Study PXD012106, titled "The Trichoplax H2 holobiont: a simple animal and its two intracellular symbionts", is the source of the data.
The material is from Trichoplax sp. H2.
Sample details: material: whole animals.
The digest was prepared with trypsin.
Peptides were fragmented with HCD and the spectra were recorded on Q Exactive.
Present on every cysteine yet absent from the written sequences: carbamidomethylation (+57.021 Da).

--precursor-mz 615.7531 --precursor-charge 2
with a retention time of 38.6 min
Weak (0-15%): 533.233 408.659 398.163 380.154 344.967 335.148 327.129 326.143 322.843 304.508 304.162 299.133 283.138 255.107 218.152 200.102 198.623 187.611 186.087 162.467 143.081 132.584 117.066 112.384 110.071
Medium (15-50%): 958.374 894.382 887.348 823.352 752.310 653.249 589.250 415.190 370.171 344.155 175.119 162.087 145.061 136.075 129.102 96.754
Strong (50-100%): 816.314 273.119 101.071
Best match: SGQAAYGNM[Oxidation]CR 0.99
Mods: oxidation on M9
Formula: C47H75N17O18S2
Backbone bonds with an ion: 7 of 10
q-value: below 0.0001
Protein match: Large ribosomal subunit protein uL4 C-terminal domain-containing protein (TRIADDRAFT_63312, B3RZ62)
Protein positions: 64-74
Observed mass: 1229.492 Da
Annotation:
175.119	y1
335.148	y2
653.249	y5
327.129	y5^2+
816.314	y6
408.659	y6^2+
887.348	y7
958.374	y8
145.061	b2
273.119	b3
344.155	b4
415.190	b5
589.250	y5-64
752.310	y6-64
823.352	y7-64
894.382	y8-64
255.107	b3-18
326.143	b4-18
398.163	b5-17
117.066	a2
143.081	int(AA)
186.087	int(GQ)
200.102	int(QA)
101.071	immonium Q
136.075	immonium Y